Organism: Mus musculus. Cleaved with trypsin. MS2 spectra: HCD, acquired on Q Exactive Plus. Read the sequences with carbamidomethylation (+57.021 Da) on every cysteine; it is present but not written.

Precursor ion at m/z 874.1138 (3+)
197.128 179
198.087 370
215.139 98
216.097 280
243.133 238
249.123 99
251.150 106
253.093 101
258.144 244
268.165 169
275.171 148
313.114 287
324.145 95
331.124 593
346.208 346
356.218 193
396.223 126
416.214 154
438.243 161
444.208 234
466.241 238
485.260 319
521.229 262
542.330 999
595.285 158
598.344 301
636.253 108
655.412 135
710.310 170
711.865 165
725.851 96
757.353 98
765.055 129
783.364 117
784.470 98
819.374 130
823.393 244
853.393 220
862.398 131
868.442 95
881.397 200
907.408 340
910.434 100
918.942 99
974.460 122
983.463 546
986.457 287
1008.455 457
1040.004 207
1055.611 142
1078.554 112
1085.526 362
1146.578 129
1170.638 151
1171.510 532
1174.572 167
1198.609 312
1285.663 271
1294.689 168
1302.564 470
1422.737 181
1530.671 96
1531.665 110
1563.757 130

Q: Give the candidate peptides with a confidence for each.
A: GSALHEDIYVLHDN(deam)GTLEIPVAQK (0.99)

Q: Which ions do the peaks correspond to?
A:
y5 542.330
b18(2+) 983.463
b3-H2O 198.087
b10 1085.526
y3 346.208
b11 1198.609
b9 986.457
b3 216.097
y12 1285.663
y2-NH3 258.144
b8 823.393
internal LE 243.133
b5 466.241
b16-H2O(2+) 853.393
b19(2+) 1040.004
internal LEI 356.218
internal PV 197.128
b7 710.310
internal PVA 268.165
y13(2+) 711.865
a5 438.243
b6 595.285
y11 1170.638
y2 275.171
y10 1055.611
y6 655.412
b16(2+) 862.398
y20(2+) 1146.578
internal PVAQ 396.223
b18-H2O(2+) 974.460
b14(2+) 783.364
internal LH 251.150
internal HD 253.093
b17-NH3(2+) 910.434
b17(2+) 918.942
internal TL 215.139
b13(2+) 725.851
p-NH3(3+) 868.442

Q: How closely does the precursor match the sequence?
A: Theory gives m/z 874.1133; the error is then +0.6 ppm.

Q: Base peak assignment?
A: The ion at m/z 542.330 is y5, corresponding to the last 5 residues (PVAQK), charge 1+.

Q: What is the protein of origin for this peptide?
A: Neuronal cell adhesion molecule (Nrcam, Q810U4), residues 488 to 511.